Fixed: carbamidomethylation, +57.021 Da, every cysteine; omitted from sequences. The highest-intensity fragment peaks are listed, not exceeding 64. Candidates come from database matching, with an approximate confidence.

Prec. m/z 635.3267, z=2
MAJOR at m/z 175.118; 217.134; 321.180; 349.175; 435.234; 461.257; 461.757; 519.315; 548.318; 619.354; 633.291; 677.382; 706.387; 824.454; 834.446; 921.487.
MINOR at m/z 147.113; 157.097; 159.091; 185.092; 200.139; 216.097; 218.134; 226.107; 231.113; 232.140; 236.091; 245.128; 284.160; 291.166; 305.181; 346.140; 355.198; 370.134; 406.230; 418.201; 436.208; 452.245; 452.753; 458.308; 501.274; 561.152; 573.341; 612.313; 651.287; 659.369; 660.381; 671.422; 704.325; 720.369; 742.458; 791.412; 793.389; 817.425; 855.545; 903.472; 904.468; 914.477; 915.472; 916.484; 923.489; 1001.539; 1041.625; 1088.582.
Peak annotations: 147.113 -> y1 +K, 305.181 -> y3 +SA, 406.230 -> y4 +T, 519.315 -> y5 +I, 677.382 -> y7 +GT, 824.454 -> y8 +F, 461.257 -> y9^2 +P, 200.139 -> y2-H2O, 659.369 -> y7-H2O, 904.468 -> y9-NH3, 452.245 -> y9-H2O^2, 461.757 -> y9^2 13C
Leading candidate: (carb)-AFSPFGTITSAK
Probability: 99%
Mods: carbamylation on the N-terminus; Elemental formula: C58H88N14O18; Calculated mass: 1268.6401 Da; Matched intensity: 25%; Cleavages seen: 7 of 11; Protein: Polyadenylate-binding protein 3 (PABPC3, Q9H361); Location: 313-324; Organism: Homo sapiens; Order not fixed by the main ion series: A1-S3, G6-T7, S10-A11

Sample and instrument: The sample was prepared from Homo sapiens. The sample: strain: NB4; material: cells; medium: RPMI-1640; method: label-free nanoLC-MS/MS, Q Exactive, Top10 HCD. Cleavage enzyme: trypsin. Spectra were acquired by HCD fragmentation.